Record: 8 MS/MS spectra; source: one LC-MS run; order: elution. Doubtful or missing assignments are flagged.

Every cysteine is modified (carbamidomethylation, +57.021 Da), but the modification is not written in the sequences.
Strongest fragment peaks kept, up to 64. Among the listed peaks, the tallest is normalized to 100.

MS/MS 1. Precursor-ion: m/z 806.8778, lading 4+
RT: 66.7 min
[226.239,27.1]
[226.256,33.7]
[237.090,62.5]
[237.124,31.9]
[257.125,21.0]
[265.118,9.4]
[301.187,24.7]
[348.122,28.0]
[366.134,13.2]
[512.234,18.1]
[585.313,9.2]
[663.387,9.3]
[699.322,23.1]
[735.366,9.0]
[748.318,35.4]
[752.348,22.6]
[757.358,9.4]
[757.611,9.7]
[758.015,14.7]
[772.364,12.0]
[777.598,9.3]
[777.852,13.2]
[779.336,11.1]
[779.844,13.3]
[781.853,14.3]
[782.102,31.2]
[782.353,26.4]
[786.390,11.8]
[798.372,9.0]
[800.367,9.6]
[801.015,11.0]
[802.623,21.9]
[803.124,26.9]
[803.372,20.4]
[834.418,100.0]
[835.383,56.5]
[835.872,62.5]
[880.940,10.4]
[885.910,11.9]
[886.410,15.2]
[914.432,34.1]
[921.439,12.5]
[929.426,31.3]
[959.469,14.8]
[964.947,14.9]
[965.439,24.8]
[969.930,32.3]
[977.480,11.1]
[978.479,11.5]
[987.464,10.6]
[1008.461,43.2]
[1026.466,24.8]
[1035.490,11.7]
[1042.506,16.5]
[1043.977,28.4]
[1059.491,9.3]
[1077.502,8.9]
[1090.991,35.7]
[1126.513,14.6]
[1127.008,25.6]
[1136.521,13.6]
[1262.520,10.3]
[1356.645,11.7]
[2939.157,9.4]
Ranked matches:
* TYM(+15.99)EVKGTGTANQCPTIDGGSETFSFKPGK, probable, 90%
Molecular formula: C138H214N36O49S2
Precursor error: +0.6 ppm
Cleavages seen: 8 of 29
Peaks accounted for: 301.187 y3+ +PGK | 663.387 y6+ +SFK | 1356.645 y13+ | 735.366 y14++ +I | 834.418 y16++ +PT | 914.432 y17++ +C | 1035.490 y19++ +NQ | 987.464 y28+++ | 265.118 b2+ +TY | 699.322 b13++ | 779.336 b14++ +C | 965.439 b9-H2O+ | 237.124 a2+ | 802.623 precursor-NH3++++ | 779.844 b14++ M+1

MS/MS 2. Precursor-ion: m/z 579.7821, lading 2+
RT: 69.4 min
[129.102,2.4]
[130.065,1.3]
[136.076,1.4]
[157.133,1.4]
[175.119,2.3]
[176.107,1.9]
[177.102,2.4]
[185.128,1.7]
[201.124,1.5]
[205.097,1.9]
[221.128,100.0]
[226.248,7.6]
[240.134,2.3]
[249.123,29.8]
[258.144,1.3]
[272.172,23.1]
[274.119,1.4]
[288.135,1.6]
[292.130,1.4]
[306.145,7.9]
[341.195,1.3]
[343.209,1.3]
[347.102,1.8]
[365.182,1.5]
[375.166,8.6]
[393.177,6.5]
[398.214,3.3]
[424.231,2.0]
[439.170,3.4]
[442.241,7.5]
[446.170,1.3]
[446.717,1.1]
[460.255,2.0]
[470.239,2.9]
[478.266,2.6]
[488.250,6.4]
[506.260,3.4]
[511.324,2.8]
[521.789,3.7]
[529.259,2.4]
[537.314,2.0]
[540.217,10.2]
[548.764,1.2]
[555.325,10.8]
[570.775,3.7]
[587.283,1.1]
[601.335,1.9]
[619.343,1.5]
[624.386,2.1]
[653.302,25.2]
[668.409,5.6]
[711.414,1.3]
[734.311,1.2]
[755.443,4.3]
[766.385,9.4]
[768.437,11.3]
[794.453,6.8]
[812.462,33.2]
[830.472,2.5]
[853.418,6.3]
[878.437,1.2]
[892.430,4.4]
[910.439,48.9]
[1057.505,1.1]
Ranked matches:
* TFGSIITS(+79.97)PR, secure, 99%
Molecular formula: C48H80N13O18P
Precursor error: +1.3 ppm
Cleavages seen: 9 of 9
Peaks accounted for: 175.119 y1+ +R | 272.172 y2+ +P | 439.170 y3+ +S(+79.97) | 540.217 y4+ +T | 653.302 y5+ +I | 766.385 y6+ +I | 853.418 y7+ +S | 910.439 y8+ +G | 1057.505 y9+ +F | 529.259 y9++ | 249.123 b2+ +TF | 306.145 b3+ +G | 393.177 b4+ +S | 506.260 b5+ +I | 619.343 b6+ +I | 341.195 y3-H3PO4+ | 442.241 y4-H3PO4+ | 555.325 y5-H3PO4+ | 668.409 y6-H3PO4+ | 755.443 y7-H3PO4+ | 812.462 y8-H3PO4+ | 892.430 y8-H2O+ | 446.717 y8-H2O++ | 288.135 b3-H2O+ | 375.166 b4-H2O+ | 488.250 b5-H2O+ | 601.335 b6-H2O+ | 221.128 a2+ | 365.182 a4+ | 478.266 a5+ | 570.775 precursor-H2O++ | 177.102 internal FG-CO | 201.124 internal SI | 205.097 internal FG | 240.134 internal GSI-H2O | 258.144 internal GSI | 274.119 internal FGS-H2O | 292.130 internal FGS

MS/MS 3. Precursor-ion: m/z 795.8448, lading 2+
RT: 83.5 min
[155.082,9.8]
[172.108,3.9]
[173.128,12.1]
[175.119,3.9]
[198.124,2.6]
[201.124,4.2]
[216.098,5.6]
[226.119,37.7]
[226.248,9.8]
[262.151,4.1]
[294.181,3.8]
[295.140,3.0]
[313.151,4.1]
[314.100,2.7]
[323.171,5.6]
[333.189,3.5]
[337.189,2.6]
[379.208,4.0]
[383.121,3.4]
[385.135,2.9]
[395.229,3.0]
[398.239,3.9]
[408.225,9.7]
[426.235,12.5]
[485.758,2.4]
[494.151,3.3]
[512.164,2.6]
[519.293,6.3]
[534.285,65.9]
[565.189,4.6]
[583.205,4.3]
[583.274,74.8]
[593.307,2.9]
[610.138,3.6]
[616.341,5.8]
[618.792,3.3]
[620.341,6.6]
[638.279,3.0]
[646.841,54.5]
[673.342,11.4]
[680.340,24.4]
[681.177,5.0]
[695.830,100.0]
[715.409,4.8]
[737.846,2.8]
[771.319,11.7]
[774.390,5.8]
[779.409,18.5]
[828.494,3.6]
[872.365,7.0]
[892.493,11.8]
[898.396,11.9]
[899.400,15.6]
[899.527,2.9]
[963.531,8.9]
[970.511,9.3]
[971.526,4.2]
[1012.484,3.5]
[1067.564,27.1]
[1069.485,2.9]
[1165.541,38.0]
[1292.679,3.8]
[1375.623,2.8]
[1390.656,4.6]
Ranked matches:
* ESS(+79.97)DEALVSM(+15.99)LASR, uncertain, 55%
* ES(+79.97)SDEALVSM(+15.99)LASR, outside chance, 30%
Peaks accounted for for the leading candidate: 175.119 y1+ +R | 262.151 y2+ +S | 333.189 y3+ +A | 593.307 y5+ +M(+15.99)L | 680.340 y6+ +S | 779.409 y7+ +V | 892.493 y8+ +L | 963.531 y9+ +A | 616.341 y6-CH4SO+ | 715.409 y7-CH4SO+ | 828.494 y8-CH4SO+ | 899.527 y9-CH4SO+ | 610.138 b5-H2O+ | 681.177 b6-H2O+

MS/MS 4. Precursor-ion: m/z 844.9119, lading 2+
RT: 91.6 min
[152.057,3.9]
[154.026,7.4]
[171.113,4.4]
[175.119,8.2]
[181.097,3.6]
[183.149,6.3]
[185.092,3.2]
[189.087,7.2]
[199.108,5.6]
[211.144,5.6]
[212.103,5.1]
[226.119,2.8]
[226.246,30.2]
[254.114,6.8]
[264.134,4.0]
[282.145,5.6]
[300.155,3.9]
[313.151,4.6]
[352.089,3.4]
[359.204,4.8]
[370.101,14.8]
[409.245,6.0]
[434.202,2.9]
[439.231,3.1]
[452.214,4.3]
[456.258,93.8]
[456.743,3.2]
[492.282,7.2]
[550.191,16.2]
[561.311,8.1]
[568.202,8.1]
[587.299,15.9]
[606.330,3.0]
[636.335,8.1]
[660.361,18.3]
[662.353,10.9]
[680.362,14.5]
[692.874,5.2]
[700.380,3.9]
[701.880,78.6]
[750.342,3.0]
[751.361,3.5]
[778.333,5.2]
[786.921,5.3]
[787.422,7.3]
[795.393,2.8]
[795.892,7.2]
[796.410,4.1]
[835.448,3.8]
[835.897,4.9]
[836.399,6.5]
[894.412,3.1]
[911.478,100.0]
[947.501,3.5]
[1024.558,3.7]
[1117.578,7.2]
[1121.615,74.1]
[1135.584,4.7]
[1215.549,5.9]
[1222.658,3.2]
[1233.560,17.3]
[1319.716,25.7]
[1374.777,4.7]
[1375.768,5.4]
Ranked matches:
* STT(+79.97)PTPIPNLMPPSR, secure, 98%
Molecular formula: C70H118N19O25PS
Precursor error: +5.2 ppm
Cleavages seen: 11 of 14
Peaks accounted for: 175.119 y1+ +R | 359.204 y3+ +PS | 456.258 y4+ +P | 587.299 y5+ +M | 700.380 y6+ +L | 911.478 y8+ +PN | 1024.558 y9+ +I | 1121.615 y10+ +P | 561.311 y10++ | 1222.658 y11+ +T | 1319.716 y12+ +P | 660.361 y12++ | 189.087 b2+ +ST | 370.101 b3+ +T(+79.97) | 568.202 b5+ +PT | 778.333 b7+ +PI | 1233.560 b11+ | 439.231 y4-NH3+ | 796.410 y7-H2O+ | 701.880 y13-H3PO4++ | 352.089 b3-H2O+ | 550.191 b5-H2O+ | 680.362 b7-H3PO4+ | 1135.584 b11-H3PO4+ | 1215.549 b11-H2O+ | 750.342 a7+ | 835.897 precursor-H2O++ | 836.399 precursor-NH3++ | 171.113 internal PT-CO | 181.097 internal PT-H2O | 183.149 internal PI-CO | 185.092 internal PS | 199.108 internal PT | 211.144 internal PI | 212.103 internal PN | 264.134 internal PPS-H2O | 282.145 internal PPS | 409.245 internal PTPI

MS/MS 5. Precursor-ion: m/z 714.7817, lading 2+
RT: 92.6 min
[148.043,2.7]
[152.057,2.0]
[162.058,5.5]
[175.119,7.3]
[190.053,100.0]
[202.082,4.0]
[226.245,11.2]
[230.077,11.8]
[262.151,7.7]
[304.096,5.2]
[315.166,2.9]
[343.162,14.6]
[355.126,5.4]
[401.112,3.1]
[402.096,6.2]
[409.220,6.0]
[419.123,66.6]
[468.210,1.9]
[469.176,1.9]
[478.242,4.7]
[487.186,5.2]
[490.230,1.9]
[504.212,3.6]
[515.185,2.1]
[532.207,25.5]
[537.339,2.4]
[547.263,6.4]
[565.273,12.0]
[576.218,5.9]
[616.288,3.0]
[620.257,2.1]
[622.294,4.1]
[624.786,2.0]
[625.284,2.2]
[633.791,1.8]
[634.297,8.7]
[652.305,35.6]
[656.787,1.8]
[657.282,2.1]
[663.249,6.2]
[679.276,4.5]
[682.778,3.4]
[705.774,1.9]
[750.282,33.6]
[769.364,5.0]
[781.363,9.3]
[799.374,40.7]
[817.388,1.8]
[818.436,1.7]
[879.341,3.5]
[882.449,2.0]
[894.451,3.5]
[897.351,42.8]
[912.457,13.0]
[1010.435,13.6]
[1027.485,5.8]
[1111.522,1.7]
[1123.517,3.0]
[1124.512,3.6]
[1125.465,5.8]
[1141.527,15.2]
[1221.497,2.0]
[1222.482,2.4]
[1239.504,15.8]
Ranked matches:
* (+42.01)-M(+15.99)NDLFSSS(+79.97)FSR, secure, 98%
Molecular formula: C57H86N15O24PS
Precursor error: +4.2 ppm
Cleavages seen: 10 of 10
Peaks accounted for: 175.119 y1+ +R | 262.151 y2+ +S | 409.220 y3+ +F | 576.218 y4+ +S(+79.97) | 663.249 y5+ +S | 750.282 y6+ +S | 897.351 y7+ +F | 1010.435 y8+ +L | 1125.465 y9+ +D | 1239.504 y10+ +N | 620.257 y10++ | 190.053 b1+ +(+42.01)-M(+15.99) | 304.096 b2+ +N | 419.123 b3+ +D | 532.207 b4+ +L | 679.276 b5+ +F | 478.242 y4-H3PO4+ | 565.273 y5-H3PO4+ | 652.305 y6-H3PO4+ | 799.374 y7-H3PO4+ | 879.341 y7-H2O+ | 912.457 y8-H3PO4+ | 1027.485 y9-H3PO4+ | 1141.527 y10-H3PO4+ | 1221.497 y10-H2O+ | 1222.482 y10-NH3+ | 355.126 b3-CH4SO+ | 401.112 b3-H2O+ | 402.096 b3-NH3+ | 468.210 b4-CH4SO+ | 515.185 b4-NH3+ | 162.058 a1+ | 504.212 a4+ | 682.778 precursor-CH4SO++ | 705.774 precursor-H2O++ | 202.082 internal ND-CO | 230.077 internal ND | 343.162 internal NDL | 490.230 internal NDLF

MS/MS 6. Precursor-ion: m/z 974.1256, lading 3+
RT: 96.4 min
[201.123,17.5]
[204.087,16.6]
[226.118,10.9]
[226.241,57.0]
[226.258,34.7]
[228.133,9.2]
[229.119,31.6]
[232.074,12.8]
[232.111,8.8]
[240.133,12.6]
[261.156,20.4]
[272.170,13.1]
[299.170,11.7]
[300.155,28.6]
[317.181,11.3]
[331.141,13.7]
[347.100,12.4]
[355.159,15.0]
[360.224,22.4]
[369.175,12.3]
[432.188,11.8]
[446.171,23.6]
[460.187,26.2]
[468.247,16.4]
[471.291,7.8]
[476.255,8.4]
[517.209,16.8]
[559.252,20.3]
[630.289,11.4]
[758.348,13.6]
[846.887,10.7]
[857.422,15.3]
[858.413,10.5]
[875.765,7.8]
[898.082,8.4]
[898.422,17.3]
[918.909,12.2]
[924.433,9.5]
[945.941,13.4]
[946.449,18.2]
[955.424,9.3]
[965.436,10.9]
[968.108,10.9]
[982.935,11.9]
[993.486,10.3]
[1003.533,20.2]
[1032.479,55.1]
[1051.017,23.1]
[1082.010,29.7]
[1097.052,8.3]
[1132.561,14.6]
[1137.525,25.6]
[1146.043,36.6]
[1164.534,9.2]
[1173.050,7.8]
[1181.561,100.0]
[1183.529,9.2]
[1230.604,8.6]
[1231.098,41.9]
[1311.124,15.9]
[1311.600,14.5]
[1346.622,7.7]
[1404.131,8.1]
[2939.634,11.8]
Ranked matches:
* IDACVAQVVQSEAIEHS(+79.97)PSSCLVVNK, probable, 95%
Molecular formula: C119H199N34O45PS2
Precursor error: +1.4 ppm
Cleavages seen: 13 of 25
Peaks accounted for: 261.156 y2+ +NK | 360.224 y3+ +V | 1003.533 y9+ | 918.909 y16++ | 982.935 y17++ +Q | 1032.479 y18++ +V | 1082.010 y19++ +V | 1146.043 y20++ +Q | 1181.561 y21++ +A | 1231.098 y22++ +V | 1311.124 y23++ +C | 1346.622 y24++ +A | 898.082 y24+++ | 1404.131 y25++ +D | 229.119 b2+ +ID | 300.155 b3+ +A | 460.187 b4+ +C | 559.252 b5+ +V | 630.289 b6+ +A | 758.348 b7+ +Q | 857.422 b8+ +V | 1097.052 y20-H3PO4++ | 1137.525 y20-NH3++ | 1132.561 y21-H3PO4++ | 1173.050 y21-NH3++ | 201.123 a2+ | 432.188 a4+ | 968.108 precursor-H2O+++ | 228.133 internal QV | 232.074 internal AC | 299.170 internal VAQ | 331.141 internal ACV | 347.100 internal DAC | 446.171 internal DACV | 898.422 y24+++ M+1

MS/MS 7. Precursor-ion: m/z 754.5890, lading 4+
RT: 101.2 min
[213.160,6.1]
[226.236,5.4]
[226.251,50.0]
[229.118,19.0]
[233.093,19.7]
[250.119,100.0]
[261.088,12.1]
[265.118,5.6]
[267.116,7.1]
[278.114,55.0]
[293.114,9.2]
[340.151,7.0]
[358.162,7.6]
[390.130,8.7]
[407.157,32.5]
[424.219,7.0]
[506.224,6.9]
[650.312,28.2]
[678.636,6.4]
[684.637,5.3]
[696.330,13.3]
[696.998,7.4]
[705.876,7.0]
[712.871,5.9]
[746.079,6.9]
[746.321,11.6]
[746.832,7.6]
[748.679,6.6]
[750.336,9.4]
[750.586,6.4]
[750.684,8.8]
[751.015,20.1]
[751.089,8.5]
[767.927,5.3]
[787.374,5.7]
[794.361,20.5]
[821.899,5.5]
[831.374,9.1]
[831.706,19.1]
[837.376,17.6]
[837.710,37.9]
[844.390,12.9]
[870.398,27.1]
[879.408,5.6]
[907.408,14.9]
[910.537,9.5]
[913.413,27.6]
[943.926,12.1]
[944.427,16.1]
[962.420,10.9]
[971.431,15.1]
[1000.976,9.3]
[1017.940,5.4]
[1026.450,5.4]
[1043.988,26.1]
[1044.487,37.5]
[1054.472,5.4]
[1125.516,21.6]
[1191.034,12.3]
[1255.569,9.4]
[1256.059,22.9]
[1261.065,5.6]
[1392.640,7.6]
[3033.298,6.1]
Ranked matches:
* NYEVEMYSIEDHLFCIQGHPEYNK, secure, 99%
Molecular formula: C134H191N33O43S2
Precursor error: +1.8 ppm
Cleavages seen: 14 of 23
Peaks accounted for: 424.219 y3+ +YNK | 650.312 y5+ +PE | 787.374 y6+ +H | 844.390 y7+ +G | 1392.640 y11+ | 821.899 y13++ +HL | 879.408 y14++ +D | 943.926 y15++ +E | 1043.988 y17++ +SI | 696.330 y17+++ | 1125.516 y18++ +Y | 750.684 y18+++ | 1191.034 y19++ +M | 794.361 y19+++ | 1255.569 y20++ +E | 837.376 y20+++ | 870.398 y21+++ +V | 913.413 y22+++ +E | 278.114 b2+ +NY | 407.157 b3+ +E | 506.224 b4+ +V | 261.088 b2-NH3+ | 390.130 b3-NH3+ | 250.119 a2+ | 750.336 precursor-NH3++++ | 229.118 internal EV | 265.118 internal YE-CO | 293.114 internal YE | 340.151 internal EVE-H2O | 358.162 internal EVE | 750.586 precursor-NH3++++ M+1 | 751.015 y18+++ M+1 | 837.710 y20+++ M+1 | 944.427 y15++ M+1 | 1044.487 y17++ M+1

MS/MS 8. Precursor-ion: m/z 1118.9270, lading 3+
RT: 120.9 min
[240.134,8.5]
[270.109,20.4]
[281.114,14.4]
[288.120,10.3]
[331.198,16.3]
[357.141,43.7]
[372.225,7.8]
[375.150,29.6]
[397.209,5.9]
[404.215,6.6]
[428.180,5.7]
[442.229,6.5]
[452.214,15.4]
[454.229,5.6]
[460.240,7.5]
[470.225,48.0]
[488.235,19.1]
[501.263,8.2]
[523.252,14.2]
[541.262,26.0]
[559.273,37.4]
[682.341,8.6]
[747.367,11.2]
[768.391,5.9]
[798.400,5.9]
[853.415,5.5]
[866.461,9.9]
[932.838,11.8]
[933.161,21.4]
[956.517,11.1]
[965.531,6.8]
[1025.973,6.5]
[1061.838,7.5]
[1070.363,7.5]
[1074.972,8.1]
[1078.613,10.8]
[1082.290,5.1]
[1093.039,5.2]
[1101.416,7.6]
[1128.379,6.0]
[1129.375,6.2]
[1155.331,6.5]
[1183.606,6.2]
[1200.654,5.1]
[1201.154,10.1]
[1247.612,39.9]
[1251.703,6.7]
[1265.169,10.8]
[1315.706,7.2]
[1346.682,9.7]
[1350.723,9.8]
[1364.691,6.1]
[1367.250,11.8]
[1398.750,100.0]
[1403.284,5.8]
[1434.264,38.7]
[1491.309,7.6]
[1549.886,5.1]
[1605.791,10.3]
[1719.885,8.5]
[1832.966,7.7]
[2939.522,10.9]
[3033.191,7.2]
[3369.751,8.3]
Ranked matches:
* DTASIAPAVEGIDALVILTSAVPQM(+15.99)KPGFDPSK, probable, 90%
Molecular formula: C149H244N36O49S
Precursor error: +4.9 ppm
Cleavages seen: 11 of 32
Peaks accounted for: 331.198 y3+ +PSK | 747.367 y7+ | 1247.612 y11+ | 1346.682 y12+ +V | 1605.791 y15+ +TSA | 1200.654 y23++ | 1265.169 y24++ +E | 1398.750 y27++ +PAV | 1434.264 y28++ +A | 288.120 b3+ +DTA | 375.150 b4+ +S | 488.235 b5+ +I | 559.273 b6+ +A | 1183.606 y11-CH4SO+ | 270.109 b3-H2O+ | 357.141 b4-H2O+ | 470.225 b5-H2O+ | 541.262 b6-H2O+ | 460.240 a5+ | 240.134 internal APA | 397.209 internal PAVE | 454.229 internal PAVEG | 1201.154 y23++ M+1

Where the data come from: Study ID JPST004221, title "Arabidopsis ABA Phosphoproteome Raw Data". Origin (species): Arabidopsis thaliana. Recorded for this sample: strain: Col-0; genotype: wild type; material: shoot; treatment: abscisic acid (ABA); dose: 50 µM; time: 90 min; extract: phosphopeptide enrichment (HAMMOC). Proteins were subjected to digestion with trypsin. Fragment spectra were generated by HCD and measured on Q Exactive.